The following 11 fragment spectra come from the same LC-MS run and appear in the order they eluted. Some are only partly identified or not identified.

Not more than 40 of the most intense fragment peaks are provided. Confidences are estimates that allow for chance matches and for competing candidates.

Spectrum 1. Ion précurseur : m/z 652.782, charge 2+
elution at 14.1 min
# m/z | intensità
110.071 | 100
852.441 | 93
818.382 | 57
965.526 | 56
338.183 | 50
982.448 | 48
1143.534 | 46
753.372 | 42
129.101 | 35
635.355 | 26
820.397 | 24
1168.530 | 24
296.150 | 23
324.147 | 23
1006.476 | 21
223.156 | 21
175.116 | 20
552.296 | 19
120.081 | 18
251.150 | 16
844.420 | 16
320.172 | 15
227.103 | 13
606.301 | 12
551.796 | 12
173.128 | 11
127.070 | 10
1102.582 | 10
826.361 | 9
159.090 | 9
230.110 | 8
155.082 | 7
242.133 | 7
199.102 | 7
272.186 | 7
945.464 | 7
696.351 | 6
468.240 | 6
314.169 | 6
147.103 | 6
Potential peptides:
1. DSGPEPDWSSAR selected as M+1: 0.65
2. something else: 0.35
Ions assigned: [(175.116, "y1"), (606.301, "y5"), (818.382, "y7"), (159.090, "W immonium")]

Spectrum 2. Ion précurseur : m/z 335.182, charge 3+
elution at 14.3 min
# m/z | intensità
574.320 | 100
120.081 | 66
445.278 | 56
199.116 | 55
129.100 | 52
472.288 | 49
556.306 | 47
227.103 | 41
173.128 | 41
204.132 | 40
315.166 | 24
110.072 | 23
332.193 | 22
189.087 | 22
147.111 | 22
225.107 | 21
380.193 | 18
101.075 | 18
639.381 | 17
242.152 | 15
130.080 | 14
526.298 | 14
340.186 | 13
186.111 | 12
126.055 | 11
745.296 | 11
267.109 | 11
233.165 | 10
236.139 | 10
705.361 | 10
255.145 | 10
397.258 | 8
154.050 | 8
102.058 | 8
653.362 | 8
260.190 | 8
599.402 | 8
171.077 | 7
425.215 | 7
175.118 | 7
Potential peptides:
1. SEFLEHLK selected as M+1: 0.70
2. something else: 0.30
Ions assigned: [(147.111, "y1"), (397.258, "y3"), (526.298, "y4"), (639.381, "y5"), (189.087, "a2"), (110.072, "H immonium"), (120.081, "F immonium")]

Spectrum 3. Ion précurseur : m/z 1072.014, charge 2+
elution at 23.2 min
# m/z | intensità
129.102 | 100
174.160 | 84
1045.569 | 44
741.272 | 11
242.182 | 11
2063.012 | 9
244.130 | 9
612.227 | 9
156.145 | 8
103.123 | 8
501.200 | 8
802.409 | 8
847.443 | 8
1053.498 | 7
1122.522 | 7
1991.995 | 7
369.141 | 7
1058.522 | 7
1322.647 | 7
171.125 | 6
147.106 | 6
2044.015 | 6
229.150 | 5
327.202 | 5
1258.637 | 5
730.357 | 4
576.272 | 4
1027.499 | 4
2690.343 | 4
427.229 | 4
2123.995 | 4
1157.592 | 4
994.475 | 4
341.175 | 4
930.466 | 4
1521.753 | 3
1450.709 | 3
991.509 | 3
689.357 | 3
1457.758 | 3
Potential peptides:
1. YGLTGEAQTVQM(ox)GTLSEGQR selected as M+1: 0.90
Calculated monoisotopic mass: 2141.0059 Da
Ions assigned: [(576.272, "y5"), (689.357, "y6"), (847.443, "y8"), (994.475, "y9"), (1122.522, "y10"), (1322.647, "y12"), (1450.709, "y13"), (1521.753, "y14"), (930.466, "y9-CH4SO")]

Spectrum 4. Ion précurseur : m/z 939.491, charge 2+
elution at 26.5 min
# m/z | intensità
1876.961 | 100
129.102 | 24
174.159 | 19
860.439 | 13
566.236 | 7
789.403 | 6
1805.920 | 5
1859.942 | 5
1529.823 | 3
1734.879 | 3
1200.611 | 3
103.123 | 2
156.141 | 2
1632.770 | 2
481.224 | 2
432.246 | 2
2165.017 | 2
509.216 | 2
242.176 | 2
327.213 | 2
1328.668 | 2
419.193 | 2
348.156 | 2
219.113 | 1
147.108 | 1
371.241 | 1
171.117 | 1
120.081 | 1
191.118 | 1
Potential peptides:
1. AFEALQGEYINNRPVR selected as M+1: 0.90
Calculated monoisotopic mass: 1875.9591 Da
Ions assigned: [(371.241, "y3"), (1529.823, "y13"), (1805.920, "y15"), (219.113, "b2"), (348.156, "b3"), (419.193, "b4"), (1200.611, "y10-NH3"), (1328.668, "y11-NH3"), (191.118, "a2"), (1876.961, "precursor"), (120.081, "F immonium")]

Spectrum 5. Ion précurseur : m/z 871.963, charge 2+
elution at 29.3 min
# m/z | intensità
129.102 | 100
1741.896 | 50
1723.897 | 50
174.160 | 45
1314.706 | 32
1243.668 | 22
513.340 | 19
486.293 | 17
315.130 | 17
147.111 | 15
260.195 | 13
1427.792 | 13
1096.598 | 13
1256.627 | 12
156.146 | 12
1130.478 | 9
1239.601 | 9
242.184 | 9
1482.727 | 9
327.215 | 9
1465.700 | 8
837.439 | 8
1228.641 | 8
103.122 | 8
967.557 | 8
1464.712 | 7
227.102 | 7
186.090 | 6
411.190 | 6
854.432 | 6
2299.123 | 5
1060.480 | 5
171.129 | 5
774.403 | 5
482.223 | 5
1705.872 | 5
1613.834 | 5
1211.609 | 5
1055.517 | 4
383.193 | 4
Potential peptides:
1. QGEIAFEERPVPEIK selected as M+1: 0.99
Calculated monoisotopic mass: 1740.9046 Da
Ions assigned: [(147.111, "y1"), (260.195, "y2"), (486.293, "y4"), (967.557, "y8"), (1096.598, "y9"), (1243.668, "y10"), (1314.706, "y11"), (1427.792, "y12"), (1613.834, "y14"), (186.090, "b2"), (315.130, "b3"), (1256.627, "b11"), (1482.727, "b13"), (129.102, "y1-H2O"), (242.184, "y2-H2O"), (411.190, "b4-NH3"), (482.223, "b5-NH3"), (1239.601, "b11-NH3"), (1464.712, "b13-H2O"), (1465.700, "b13-NH3")]

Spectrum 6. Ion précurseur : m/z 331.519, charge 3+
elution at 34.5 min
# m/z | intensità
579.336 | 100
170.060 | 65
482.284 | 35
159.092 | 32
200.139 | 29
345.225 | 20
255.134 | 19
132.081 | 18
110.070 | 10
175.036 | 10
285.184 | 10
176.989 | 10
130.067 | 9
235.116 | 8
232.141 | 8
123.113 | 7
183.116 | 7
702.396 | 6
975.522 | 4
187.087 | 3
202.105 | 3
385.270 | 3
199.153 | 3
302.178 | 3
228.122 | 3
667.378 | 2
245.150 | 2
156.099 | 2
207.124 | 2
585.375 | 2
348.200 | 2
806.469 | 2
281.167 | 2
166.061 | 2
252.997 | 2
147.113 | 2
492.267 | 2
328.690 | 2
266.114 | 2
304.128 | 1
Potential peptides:
1. WNLPHLGR: 0.99
Calculated monoisotopic mass: 991.5352 Da
Ions assigned: [(232.141, "y2"), (345.225, "y3"), (482.284, "y4"), (579.336, "y5"), (806.469, "y7"), (110.070, "H immonium"), (159.092, "W immonium")]

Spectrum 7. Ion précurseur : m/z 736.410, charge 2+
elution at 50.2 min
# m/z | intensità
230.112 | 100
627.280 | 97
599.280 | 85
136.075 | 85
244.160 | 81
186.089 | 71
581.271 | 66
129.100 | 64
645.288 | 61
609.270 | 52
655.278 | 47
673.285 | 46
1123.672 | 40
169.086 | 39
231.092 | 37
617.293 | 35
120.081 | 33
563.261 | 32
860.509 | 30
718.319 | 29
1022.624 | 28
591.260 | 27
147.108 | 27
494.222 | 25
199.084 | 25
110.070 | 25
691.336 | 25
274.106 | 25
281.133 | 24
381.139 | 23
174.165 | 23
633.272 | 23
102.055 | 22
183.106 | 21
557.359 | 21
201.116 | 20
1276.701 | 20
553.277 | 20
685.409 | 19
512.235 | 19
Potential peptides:
1. ANYTN(-nh3)GVLVLTVPK: 0.35
2. something else: 0.65
Ions assigned: [(557.359, "y5"), (1022.624, "y10"), (1123.672, "y11"), (186.089, "b2"), (136.075, "Y immonium")]

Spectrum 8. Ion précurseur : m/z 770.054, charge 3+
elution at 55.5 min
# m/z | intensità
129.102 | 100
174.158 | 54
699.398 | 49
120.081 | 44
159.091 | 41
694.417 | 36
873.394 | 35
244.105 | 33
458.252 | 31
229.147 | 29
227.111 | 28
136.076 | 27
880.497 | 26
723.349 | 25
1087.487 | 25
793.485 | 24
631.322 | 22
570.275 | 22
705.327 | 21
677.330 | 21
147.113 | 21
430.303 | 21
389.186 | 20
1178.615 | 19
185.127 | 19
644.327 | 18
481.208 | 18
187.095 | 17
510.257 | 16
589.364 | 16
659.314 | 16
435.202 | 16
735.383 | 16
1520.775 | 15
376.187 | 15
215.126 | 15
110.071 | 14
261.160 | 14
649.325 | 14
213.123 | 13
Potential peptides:
1. VPIVAVDVPSGWDVDNGPVDEK selected as M+1: 0.90
Calculated monoisotopic mass: 2306.1430 Da
Ions assigned: [(147.113, "y1"), (644.327, "y6"), (873.394, "y8"), (1087.487, "y10"), (694.417, "b7"), (793.485, "b8"), (129.102, "y1-H2O"), (570.275, "y5-NH3"), (159.091, "W immonium")]

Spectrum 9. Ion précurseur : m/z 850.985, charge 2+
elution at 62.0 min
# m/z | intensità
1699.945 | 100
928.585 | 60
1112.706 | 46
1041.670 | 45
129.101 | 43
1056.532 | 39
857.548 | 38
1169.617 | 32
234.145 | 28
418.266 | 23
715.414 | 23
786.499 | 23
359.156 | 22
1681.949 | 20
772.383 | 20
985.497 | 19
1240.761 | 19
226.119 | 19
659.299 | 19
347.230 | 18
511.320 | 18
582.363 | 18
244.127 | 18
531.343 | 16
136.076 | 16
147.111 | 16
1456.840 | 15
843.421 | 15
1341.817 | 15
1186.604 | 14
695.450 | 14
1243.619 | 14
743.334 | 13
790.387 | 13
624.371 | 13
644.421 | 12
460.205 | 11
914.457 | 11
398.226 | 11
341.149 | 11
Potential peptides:
1. DKDTQALAAAALLALSK selected as M+1: 0.99
Calculated monoisotopic mass: 1698.9516 Da
Ions assigned: [(147.111, "y1"), (234.145, "y2"), (347.230, "y3"), (418.266, "y4"), (857.548, "y9"), (928.585, "y10"), (1041.670, "y11"), (1112.706, "y12"), (1240.761, "y13"), (1341.817, "y14"), (1456.840, "y15"), (244.127, "b2"), (359.156, "b3"), (460.205, "b4"), (659.299, "b6"), (772.383, "b7"), (843.421, "b8"), (914.457, "b9"), (985.497, "b10"), (1056.532, "b11"), (1169.617, "b12"), (226.119, "b2-H2O"), (341.149, "b3-H2O")]

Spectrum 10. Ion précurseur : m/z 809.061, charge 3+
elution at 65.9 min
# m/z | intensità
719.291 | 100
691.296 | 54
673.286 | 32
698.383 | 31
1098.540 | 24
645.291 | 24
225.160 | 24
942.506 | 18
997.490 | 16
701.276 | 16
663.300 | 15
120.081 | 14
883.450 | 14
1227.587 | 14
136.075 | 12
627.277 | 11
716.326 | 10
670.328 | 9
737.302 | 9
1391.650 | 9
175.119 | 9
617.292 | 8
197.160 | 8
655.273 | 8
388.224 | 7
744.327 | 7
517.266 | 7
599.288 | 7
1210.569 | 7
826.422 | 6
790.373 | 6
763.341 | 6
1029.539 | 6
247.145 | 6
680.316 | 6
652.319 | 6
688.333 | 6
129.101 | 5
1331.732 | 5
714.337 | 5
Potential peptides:
1. YFPELSATDLEESPFPSEPLR selected as M+1: 0.60
2. something else: 0.40
Ions assigned: [(175.119, "y1"), (698.383, "y6"), (942.506, "y8"), (1029.539, "y9"), (790.373, "b7-H2O"), (120.081, "F immonium"), (136.075, "Y immonium")]

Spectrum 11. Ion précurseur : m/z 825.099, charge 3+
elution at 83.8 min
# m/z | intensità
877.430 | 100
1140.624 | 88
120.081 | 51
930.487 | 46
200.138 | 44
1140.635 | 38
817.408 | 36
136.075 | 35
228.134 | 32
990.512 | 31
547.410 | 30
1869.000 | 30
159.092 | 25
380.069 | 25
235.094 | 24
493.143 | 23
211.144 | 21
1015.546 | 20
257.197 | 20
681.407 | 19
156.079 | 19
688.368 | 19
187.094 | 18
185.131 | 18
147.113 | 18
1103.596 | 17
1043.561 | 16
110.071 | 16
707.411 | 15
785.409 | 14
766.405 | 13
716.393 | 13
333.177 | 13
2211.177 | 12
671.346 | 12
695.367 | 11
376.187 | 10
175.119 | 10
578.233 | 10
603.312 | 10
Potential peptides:
1. NILFDIANDDSLPLLENQIGEK selected as M+2: 0.90
Calculated monoisotopic mass: 2470.2591 Da
Ions assigned: [(147.113, "y1"), (333.177, "y3"), (688.368, "y6"), (817.408, "y7"), (930.487, "y8"), (1043.561, "y9"), (1140.624, "y10"), (228.134, "b2"), (603.312, "b5"), (716.393, "b6"), (200.138, "a2"), (376.187, "internal LFD"), (695.367, "internal PLLENQ"), (120.081, "F immonium")]

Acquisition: Protease for the digest: trypsin.